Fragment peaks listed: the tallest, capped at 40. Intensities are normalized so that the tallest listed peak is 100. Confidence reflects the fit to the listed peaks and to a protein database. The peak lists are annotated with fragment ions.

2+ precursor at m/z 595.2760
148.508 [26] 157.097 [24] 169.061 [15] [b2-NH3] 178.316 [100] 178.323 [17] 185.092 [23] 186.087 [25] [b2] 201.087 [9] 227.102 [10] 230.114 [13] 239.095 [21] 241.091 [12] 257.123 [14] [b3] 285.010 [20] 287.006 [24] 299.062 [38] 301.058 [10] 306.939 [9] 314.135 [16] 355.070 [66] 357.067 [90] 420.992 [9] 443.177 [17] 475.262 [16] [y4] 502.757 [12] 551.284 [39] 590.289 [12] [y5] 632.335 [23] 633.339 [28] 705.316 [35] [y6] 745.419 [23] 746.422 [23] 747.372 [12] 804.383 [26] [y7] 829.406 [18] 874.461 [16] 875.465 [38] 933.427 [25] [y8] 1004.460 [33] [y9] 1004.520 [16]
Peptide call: GQAEVDDTQAR
Reliability: 0.99
Modified residues: none
Calculated mass: 1188.5371 Da
Share of listed intensity explained: 20%
Bonds covered: 6 of 10
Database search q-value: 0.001
Neutral mass: 1188.537 Da
Residues the ladder does not order: G1-Q2, T8-R11
Apparently also in the isolation window: SPEEIEAERK, charge 2, m/z 594.30; its peaks: b2 185.09, b3 314.14, b4 443.18, y5 632.34, y6 745.42, y7 874.46

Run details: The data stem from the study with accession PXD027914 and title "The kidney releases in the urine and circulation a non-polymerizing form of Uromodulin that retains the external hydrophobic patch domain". The sample: organism: Homo sapiens; method: Orbitrap Fusion Lumos, trypsin digest, EThcD. For digestion, trypsin was used. Dissociation method: HCD.